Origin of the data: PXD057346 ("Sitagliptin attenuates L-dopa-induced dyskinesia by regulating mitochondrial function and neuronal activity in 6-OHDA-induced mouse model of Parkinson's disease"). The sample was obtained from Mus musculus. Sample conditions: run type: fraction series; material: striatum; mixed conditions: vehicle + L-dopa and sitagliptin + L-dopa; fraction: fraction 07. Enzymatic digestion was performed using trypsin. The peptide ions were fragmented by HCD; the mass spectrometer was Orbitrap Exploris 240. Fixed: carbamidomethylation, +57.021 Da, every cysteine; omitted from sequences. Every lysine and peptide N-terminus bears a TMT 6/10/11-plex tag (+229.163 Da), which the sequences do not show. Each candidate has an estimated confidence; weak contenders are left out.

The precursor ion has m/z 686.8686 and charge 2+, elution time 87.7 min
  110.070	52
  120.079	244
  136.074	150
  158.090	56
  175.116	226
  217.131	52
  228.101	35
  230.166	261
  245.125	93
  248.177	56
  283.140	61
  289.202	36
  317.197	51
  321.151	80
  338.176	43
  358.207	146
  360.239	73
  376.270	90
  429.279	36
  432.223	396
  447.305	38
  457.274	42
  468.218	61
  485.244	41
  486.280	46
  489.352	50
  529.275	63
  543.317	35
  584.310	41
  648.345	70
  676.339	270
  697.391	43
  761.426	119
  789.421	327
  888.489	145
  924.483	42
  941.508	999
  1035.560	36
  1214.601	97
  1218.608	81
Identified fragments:
120.079 → Imm-F
136.074 → Imm-Y
158.090 → y(1)-17
175.116 → y(1)
217.131 → int. PF-28
230.166 → intact tag
245.125 → int. PF
289.202 → a(1)
317.197 → b(1)
321.151 → y(2)-17
338.176 → y(2)
358.207 → int. PFL
432.223 → b(2)
457.274 → int. PFLV
468.218 → y(3)-17
485.244 → y(3)
529.275 → b(3)
584.310 → y(4)
648.345 → a(4)
676.339 → b(4)
697.391 → y(5)
761.426 → a(5)
789.421 → b(5)
888.489 → b(6)
924.483 → y(7)-17
941.508 → y(7)
1035.560 → b(7)
Peptide matches: {"SDPFLVFYR": "99%"}
PTMs: only the fixed ones
Chemical formula: C64[13C]4H98N13[15N]O16
Calculated monoisotopic mass: 1371.7390 Da
Precursor error: -11.9 ppm
Intensity explained: 85%
Bond coverage: 8 of 8
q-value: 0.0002